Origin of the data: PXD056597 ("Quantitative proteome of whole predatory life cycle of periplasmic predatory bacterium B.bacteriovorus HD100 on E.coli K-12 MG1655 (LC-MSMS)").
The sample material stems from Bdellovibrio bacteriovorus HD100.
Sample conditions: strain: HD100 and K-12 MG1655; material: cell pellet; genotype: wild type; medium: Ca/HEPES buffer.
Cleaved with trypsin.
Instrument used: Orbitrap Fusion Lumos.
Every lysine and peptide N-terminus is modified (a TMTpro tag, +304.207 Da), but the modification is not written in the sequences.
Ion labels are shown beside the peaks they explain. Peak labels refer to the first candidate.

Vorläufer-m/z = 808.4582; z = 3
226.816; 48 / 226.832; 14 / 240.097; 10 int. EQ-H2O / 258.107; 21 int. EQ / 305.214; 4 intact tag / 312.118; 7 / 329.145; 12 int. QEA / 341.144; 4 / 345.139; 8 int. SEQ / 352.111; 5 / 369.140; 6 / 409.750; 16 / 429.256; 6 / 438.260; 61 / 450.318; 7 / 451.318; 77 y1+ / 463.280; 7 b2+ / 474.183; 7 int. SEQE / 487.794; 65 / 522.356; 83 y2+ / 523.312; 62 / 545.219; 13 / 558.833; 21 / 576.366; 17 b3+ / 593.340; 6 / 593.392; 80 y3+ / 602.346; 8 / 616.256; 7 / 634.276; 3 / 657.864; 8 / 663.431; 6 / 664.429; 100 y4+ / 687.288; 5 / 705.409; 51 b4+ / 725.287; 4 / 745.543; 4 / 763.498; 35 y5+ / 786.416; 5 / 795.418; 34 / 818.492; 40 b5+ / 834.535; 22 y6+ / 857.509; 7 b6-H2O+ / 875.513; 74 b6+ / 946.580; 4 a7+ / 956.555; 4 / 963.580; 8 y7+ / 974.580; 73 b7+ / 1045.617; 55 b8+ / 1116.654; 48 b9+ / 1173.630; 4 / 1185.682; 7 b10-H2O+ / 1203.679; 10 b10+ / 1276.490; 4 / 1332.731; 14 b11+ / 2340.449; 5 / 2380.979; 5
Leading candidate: GTIEIGVAASEQEAVAAAK [65%]; or GTIELGVAASEQEAVAAAK [35%]
Mass alone cannot separate the I and L versions.
Precursor neutral mass: 2422.353 Da